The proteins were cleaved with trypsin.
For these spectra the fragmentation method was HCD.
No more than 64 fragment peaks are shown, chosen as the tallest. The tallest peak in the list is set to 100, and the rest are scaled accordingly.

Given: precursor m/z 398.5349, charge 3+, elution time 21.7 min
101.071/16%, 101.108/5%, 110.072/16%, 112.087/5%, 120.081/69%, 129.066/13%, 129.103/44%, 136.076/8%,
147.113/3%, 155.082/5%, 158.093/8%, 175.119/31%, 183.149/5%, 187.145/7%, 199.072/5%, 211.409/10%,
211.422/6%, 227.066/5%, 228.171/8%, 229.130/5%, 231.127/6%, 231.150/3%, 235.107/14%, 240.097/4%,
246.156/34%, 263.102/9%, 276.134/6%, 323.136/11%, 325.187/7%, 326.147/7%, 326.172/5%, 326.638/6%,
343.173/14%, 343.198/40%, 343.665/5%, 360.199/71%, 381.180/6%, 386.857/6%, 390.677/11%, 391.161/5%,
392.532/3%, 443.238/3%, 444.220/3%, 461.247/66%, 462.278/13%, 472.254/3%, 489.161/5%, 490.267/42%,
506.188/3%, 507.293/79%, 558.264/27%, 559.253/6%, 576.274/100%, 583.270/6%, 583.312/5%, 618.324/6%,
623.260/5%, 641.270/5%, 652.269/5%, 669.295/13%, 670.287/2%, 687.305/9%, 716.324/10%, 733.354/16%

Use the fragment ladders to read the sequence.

Precursor: m/z 398.5349; charge: 3+; neutral mass: 1192.583 Da.

y series read C-terminus first; origin at water plus a proton (19.018):
y1 175.119: +156.101 = R
y2 246.156: +71.037 = A
y3 360.199: +114.043 = N
y4 461.247: +101.048 = T
y5 576.274: +115.027 = D
Going from the last y ion to the whole peptide (MH+): 617.32 = an unread stretch

Start at 1.007 (a proton) and follow the b series from the N-terminus:
b2 228.171: +227.164 = a gap that may be K + V (this step gives no order)
b3 343.198: +115.027 = D
b4 490.267: +147.069 = F
b5 618.324: +128.057 = Q
b6 733.354: +115.030 = D

That gives (227.164 Da)DFQDTNAR; these steps do not settle the rest.

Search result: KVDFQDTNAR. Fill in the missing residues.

- KV: calculated 227.163, observed 227.164
The whole peptide comes to 1192.584 Da, against 1192.583 measured.

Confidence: very strong, 99%
Fragment ions: 101.071 (Imm-Q) | 101.108 (a1) | 112.087 (Imm-R-NH3) | 120.081 (Imm-F) | 158.093 (y1-NH3) | 175.119 (y1) | 228.171 (b2) | 229.130 (y2-NH3) | 231.127 (y4²⁺) | 235.107 (int(DF-CO)) | 246.156 (y2) | 263.102 (int(DF)) | 276.134 (int(FQ)) | 325.187 (b3-H2O) | 326.172 (b3-NH3) | 343.173 (y3-NH3) | 343.198 (b3) | 343.665 (y6-H2O²⁺) | 360.199 (y3) | 391.161 (int(DFQ)) | 392.532 (precursor-H2O³⁺) | 443.238 (y4-H2O) | 444.220 (y4-NH3) | 461.247 (y4) | 472.254 (b4-H2O) | 490.267 (b4) | 506.188 (int(DFQD)) | 558.264 (y5-H2O) | 559.253 (y5-NH3) | 576.274 (y5) | 618.324 (b5) | 687.305 (y6-NH3) | 716.324 (b6-NH3) | 733.354 (b6)